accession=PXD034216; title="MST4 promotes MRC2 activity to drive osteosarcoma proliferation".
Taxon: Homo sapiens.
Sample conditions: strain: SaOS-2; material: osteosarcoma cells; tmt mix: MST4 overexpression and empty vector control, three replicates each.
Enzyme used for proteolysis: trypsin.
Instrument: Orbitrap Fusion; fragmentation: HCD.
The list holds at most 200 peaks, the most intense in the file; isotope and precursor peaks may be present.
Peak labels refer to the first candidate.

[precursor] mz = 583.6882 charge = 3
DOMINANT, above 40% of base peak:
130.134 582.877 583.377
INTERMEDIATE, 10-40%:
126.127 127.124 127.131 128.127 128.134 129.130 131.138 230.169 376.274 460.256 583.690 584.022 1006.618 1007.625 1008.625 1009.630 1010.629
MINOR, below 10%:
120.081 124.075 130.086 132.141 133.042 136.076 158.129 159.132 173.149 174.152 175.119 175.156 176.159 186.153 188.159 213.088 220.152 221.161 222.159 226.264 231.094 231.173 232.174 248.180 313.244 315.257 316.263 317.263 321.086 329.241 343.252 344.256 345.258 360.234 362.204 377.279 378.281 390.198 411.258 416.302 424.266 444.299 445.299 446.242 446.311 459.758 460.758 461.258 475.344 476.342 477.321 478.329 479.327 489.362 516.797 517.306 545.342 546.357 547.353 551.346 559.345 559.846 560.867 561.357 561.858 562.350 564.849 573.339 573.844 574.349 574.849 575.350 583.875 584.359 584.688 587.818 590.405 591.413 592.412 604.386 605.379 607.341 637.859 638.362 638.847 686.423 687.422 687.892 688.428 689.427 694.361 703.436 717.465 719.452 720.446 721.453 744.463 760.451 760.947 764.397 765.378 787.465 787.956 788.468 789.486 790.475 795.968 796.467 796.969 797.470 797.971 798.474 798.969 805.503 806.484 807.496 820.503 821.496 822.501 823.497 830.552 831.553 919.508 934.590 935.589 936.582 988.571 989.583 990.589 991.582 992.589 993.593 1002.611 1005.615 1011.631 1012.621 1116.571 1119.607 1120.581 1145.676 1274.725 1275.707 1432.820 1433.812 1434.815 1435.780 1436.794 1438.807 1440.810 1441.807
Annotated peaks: 376.274 y1 | 475.344 y2 | 604.386 y3 | 717.465 y4 | 830.552 y5 | 1002.611 y7 | 390.198 b1 | 919.508 b4 | 460.256 b4^2 | 516.797 b5^2 | 1145.676 b6 | 573.339 b6^2 | 1274.725 b7 | 637.859 b7^2 | 787.465 b3-NH3 | 362.204 a1 | 719.452 a2 | 583.690 parent^3 | 133.042 immonium C(cam) | 230.169 whole tag | 126.127 reporter ion | 127.124 reporter ion | 127.131 reporter ion | 128.127 reporter ion | 128.134 reporter ion | 129.130 reporter ion | 130.134 reporter ion | 131.138 reporter ion | 132.141 reporter ion isotope | 231.173 whole tag isotope | 232.174 whole tag 2nd isotope | 377.279 y1 isotope | 378.281 y1 2nd isotope | 460.758 b4^2 isotope | 461.258 b4^2 2nd isotope | 573.844 b6^2 isotope | 574.349 b6^2 2nd isotope | 574.849 b6^2 3rd isotope | 584.022 parent^3 isotope | 584.359 parent^3 2nd isotope | 584.688 parent^3 3rd isotope | 638.362 b7^2 isotope | 831.553 y5 isotope
Likeliest peptide: [TMT6plex]-C[Carbamidomethyl]K[TMT6plex]GDLLEVK[TMT6plex] (prob. 99%)
Modified residues: a TMT 6/10/11-plex tag on the N-terminus, carbamidomethylation on C1, a TMT 6/10/11-plex tag on K2 and a TMT 6/10/11-plex tag on K9 | Elemental formula: C69[13C]12H140N15[15N]3O21S | Monoisotopic mass: 1748.0475 Da | Precursor error: -2.7 ppm | Share of listed intensity explained: 50% | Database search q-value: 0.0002 | Protein: N-alpha-acetyltransferase 25, NatB auxiliary subunit (NAA25, Q14CX7) | Residues whose order the peaks leave open: G3-D4